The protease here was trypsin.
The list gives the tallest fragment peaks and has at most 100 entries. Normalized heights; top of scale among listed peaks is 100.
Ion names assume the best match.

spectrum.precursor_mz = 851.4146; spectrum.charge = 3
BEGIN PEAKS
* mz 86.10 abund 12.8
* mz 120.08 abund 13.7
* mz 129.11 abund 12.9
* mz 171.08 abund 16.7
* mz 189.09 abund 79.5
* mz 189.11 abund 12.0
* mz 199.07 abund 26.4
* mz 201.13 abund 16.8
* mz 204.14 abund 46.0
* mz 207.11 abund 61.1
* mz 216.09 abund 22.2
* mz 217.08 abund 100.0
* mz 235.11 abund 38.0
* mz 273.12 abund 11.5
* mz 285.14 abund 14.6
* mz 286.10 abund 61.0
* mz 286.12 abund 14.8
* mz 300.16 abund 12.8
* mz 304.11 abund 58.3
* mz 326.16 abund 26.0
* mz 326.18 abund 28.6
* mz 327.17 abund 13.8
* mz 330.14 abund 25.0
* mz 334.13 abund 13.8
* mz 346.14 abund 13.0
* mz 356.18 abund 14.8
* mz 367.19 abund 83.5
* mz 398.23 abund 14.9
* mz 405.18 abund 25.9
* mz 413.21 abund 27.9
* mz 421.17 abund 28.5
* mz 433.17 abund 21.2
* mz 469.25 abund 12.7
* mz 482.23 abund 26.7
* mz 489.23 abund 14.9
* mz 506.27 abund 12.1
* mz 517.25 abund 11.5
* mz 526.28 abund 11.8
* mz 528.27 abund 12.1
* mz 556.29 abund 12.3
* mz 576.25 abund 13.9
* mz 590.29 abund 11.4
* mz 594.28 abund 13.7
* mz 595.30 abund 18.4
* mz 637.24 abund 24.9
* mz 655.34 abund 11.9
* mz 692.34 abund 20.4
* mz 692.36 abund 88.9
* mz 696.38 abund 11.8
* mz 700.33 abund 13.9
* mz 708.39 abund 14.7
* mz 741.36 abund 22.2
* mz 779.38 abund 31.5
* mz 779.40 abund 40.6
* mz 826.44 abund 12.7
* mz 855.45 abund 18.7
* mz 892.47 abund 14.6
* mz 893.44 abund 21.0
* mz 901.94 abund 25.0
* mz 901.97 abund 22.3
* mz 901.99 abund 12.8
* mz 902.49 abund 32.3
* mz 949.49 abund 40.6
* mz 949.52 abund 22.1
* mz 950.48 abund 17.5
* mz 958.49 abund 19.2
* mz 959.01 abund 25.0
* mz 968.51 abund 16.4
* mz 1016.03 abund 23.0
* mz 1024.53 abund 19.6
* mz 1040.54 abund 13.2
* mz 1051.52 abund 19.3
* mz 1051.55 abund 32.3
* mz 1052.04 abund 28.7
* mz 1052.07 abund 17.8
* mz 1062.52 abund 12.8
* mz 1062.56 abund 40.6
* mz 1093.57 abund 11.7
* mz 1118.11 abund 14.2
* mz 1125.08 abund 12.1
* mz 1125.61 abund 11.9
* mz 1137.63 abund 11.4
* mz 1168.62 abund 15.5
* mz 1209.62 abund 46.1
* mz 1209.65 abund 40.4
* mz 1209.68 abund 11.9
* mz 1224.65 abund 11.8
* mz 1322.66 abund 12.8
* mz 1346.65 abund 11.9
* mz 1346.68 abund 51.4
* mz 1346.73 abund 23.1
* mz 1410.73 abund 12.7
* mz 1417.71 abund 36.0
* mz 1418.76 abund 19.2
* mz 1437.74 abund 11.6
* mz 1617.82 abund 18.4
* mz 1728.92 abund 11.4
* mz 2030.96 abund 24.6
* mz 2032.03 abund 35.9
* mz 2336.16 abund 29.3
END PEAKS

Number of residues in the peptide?
24 amino acid residues.

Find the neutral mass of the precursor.
It comes to 2551.222 Da, via (m/z − 1.00728) × 3.

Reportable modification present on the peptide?
No reportable modification.

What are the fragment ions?
204.14: y(2) +GK
367.19: y(3) +Y
482.23: y(4) +D
595.30: y(5) +L
692.36: y(6) +P
779.40: y(7) +S
892.47: y(8) +L
949.49: y(9) +G
1062.56: y(10) +L
1209.65: y(11) +F
1346.73: y(12) +H
901.97: y(17)^2
1016.03: y(19)^2 +DI
1051.55: y(20)^2 +A
1125.08: y(21)^2 +F
2336.16: y(22) +S
217.08: b(2) +SE
304.11: b(3) +S
637.24: b(6) +FAD
1728.92: y(16)-NH3
949.52: y(18)-H2O^2
199.07: b(2)-H2O
286.10: b(3)-H2O
433.17: b(4)-H2O
189.09: a(2)
207.11: SF-CO internal
235.11: SF internal
273.12: GQS internal
285.14: HF internal
300.16: ADI internal
421.17: SFAD internal
489.23: PLDY internal

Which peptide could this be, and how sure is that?
SESFADIGQSIAHFLGLSPLDYGK
Assignment confidence: firm